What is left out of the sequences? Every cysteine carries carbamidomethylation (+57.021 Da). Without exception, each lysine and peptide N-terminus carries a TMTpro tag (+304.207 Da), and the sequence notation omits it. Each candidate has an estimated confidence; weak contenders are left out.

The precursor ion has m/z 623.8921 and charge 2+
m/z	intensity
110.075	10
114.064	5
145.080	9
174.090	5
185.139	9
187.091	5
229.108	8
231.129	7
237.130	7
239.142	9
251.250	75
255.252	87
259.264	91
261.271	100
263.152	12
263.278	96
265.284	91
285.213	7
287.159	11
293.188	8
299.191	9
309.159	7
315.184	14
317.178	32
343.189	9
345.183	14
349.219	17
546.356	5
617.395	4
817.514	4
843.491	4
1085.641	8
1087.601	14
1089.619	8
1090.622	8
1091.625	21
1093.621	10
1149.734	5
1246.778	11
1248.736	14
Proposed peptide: VLVSLAAGGR
Confidence: weak, 60%
Ions assigned: [(843.49, "y9"), (1246.78, "precursor")]

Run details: The origin of the sample is Cricetulus griseus. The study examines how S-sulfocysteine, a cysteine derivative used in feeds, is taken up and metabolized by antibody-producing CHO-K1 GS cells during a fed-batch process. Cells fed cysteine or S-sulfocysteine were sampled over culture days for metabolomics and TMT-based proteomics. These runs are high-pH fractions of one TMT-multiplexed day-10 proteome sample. Enzyme: trypsin. Acquisition instrument: timsTOF Pro.